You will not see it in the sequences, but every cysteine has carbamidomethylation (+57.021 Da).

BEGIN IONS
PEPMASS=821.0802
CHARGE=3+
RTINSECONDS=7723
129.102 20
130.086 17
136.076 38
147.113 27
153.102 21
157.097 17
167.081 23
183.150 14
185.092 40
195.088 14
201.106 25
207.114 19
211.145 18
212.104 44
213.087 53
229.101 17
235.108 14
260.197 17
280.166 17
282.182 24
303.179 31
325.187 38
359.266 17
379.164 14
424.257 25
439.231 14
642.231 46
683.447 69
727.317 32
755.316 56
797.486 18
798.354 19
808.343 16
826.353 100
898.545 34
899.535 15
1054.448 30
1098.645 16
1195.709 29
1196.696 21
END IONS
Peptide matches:
1. HGTECGIAPMPDPSLTNPNIVIK	0.99
Mods: only the fixed ones
Formula: C106H173N29O34S2
Theoretical neutral mass: 2460.2141 Da
Mass error: +1.9 ppm
Share of listed intensity explained: 80%
Bonds covered: 13 of 22
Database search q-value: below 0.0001
Taxon: Proteus mirabilis
Measured neutral mass: 2460.219 Da
Ions assigned: y1 at 147.113, y2 at 260.197, y3 at 359.266, y6 at 683.447, y7 at 797.486, y8 at 898.545, y10 at 1098.645, y11 at 1195.709, b2 at 195.088, b6 at 642.231, b7 at 755.316, b8 at 826.353, b10 at 1054.448, y1-18 at 129.102, y1-17 at 130.086, b8-18 at 808.343, a7 at 727.317, a8 at 798.354, internal PS-28 at 157.097, internal PS-18 at 167.081, internal PS at 185.092, internal PM-28 at 201.106, internal NP at 212.104, internal PD at 213.087, internal PM at 229.101, internal IAP at 282.182, internal PNI at 325.187, internal PNIV at 424.257, internal NPNI at 439.231

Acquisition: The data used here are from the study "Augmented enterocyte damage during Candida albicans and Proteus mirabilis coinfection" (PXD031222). The study's record names Candida albicans and Proteus mirabilis HI4320. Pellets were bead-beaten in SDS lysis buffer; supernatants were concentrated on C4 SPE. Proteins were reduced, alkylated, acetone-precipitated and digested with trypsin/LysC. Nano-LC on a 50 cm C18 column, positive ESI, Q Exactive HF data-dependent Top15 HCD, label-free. Sample details: strain: HI4320; medium: KBM cell culture medium; treatment: none (unconditioned medium); time: 5 h. The digestion used trypsin. Spectra from Q Exactive HF.